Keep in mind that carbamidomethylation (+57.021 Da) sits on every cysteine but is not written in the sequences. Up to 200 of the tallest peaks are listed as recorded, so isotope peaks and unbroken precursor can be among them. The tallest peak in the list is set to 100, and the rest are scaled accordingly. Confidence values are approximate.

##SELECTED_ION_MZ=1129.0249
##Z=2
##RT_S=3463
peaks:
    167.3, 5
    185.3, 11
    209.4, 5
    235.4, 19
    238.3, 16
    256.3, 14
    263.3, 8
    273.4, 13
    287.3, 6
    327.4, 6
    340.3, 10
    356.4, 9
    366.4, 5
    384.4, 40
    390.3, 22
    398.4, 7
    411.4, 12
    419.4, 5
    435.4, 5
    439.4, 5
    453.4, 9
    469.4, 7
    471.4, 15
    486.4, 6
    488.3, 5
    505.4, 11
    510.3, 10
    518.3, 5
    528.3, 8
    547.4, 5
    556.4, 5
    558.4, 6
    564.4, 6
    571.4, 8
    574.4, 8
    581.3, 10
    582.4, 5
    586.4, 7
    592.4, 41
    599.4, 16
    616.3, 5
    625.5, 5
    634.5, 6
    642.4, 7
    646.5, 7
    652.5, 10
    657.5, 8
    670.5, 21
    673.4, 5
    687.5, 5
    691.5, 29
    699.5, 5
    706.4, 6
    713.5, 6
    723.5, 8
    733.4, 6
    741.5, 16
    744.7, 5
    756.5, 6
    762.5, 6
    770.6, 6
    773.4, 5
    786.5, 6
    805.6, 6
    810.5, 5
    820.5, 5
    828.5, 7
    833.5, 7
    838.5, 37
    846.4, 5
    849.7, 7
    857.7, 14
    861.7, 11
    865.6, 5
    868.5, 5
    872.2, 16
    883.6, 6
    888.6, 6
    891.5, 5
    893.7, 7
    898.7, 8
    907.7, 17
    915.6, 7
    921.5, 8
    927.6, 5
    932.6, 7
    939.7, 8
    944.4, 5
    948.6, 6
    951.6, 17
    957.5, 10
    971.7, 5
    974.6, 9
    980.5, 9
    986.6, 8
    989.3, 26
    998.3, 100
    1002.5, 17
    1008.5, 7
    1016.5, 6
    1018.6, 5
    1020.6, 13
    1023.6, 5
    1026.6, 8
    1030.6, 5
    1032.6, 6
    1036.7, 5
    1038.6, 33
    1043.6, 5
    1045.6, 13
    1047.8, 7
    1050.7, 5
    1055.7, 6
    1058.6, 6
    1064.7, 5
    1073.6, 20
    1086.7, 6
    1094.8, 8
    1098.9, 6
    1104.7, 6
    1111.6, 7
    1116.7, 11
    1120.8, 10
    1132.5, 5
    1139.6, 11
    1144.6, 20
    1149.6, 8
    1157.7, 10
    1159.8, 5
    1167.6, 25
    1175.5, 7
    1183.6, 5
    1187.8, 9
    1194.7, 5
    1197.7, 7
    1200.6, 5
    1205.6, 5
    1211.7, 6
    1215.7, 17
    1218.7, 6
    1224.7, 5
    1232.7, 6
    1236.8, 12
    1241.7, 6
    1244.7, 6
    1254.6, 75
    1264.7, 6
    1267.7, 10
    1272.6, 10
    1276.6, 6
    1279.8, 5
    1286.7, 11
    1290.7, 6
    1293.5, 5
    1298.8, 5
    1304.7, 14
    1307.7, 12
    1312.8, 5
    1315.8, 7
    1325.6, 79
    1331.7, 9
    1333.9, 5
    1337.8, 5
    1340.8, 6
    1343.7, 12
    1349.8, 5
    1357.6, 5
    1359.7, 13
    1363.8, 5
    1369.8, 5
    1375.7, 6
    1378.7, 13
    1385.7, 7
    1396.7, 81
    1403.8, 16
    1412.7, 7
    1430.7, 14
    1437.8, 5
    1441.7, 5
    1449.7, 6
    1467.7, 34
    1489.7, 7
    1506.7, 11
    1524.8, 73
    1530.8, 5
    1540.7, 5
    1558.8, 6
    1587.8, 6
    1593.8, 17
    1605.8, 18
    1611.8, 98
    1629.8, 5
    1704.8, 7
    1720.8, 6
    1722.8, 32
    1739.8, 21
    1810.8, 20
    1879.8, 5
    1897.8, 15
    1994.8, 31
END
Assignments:
mz,ion
263.3,b2
390.3,y3
419.4,a4
505.4,y4
518.3,b5
592.4,y5
646.5,b6
673.4,y6-H2O
691.5,y6
733.4,b7
762.5,a8
773.4,b8-NH3
833.5,a9
838.5,y7
932.6,b10
951.6,y8
986.6,b11-NH3
998.3,y20^2
1038.6,y9
1073.6,b12-NH3
1149.6,y10-H2O
1167.6,y10
1254.6,y11
1307.7,y12-H2O
1325.6,y12
1378.7,y13-H2O
1396.7,y13
1449.7,y14-H2O
1467.7,y14
1524.8,y15
1593.8,y16-H2O
1611.8,y16
1722.8,y17-NH3
1739.8,y17
1810.8,y18
1879.8,y19-H2O
1897.8,y19
1994.8,y20
Best hit: YVPSAQSGAAASESLFVSDHAY
How sure: near certain
Lower-ranked matches: -
Theoretical neutral mass: 2256.0335 Da; Mass error: +0.8 ppm; Bonds covered: 18 of 21; Precursor neutral mass: 2256.035 Da; Order taken from the database: Y1-V2, H20-Y22

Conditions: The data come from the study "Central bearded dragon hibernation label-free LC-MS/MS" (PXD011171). The sample analysed here came from Pogona vitticeps. The peptides result from digestion with trypsin. Instrument | Orbitrap Fusion Lumos. Expect fragment mass errors of up to 0.5 m/z.